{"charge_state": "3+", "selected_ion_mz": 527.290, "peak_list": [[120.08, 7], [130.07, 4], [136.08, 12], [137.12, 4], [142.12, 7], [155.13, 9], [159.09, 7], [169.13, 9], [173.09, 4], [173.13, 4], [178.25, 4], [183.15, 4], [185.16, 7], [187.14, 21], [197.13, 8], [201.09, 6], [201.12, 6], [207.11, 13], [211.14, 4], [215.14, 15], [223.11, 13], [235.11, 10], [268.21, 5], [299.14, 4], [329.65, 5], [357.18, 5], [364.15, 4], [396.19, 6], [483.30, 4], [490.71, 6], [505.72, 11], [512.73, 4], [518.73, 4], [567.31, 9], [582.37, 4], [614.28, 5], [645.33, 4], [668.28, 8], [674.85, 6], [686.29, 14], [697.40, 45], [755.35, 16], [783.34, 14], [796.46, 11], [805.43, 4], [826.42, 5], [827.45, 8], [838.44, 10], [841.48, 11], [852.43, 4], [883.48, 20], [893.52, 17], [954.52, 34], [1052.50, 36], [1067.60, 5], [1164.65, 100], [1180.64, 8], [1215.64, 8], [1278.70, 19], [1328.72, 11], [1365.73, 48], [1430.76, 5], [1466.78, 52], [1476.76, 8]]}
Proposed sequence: LTSNPLASHDYILK(+8.01)
Confidence: 0.99
Formula: C65[13C]6H114N16[15N]2O22 | Share of listed intensity explained: 47% | Protein match: Endoplasmic reticulum-Golgi intermediate compartment protein 1 (ERGIC1, Q969X5) | Residues: 177-190 | Stretches of unproven order: S8-I12
Fragment matches: y1 at 155.13, y2 at 268.21, y7 at 883.48, y8 at 954.52, y9 at 1067.60, y10 at 1164.65, y11 at 1278.70, y12 at 1365.73, y13 at 1466.78, b2 at 215.14, y1-H2O at 137.12, y12-NH3++ at 674.85, b2-H2O at 197.13, a2 at 187.14, PL-CO internal at 183.15, PL internal at 211.14, SNP internal at 299.14, immonium Y at 136.08

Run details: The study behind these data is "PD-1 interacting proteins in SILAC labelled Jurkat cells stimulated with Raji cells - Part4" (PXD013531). The sample material stems from Homo sapiens. The sample: strain: Jurkat T cells with heavy-labelled Raji B cells; material: PD-1-OST affinity-purified complexes from cell lysate; extract: Strep-Tactin affinity purification. Digestion of the proteins employed trypsin. The data come from Orbitrap Fusion Lumos. Fragment m/z values are singly charged equivalents where a charge could be assigned, and as recorded otherwise.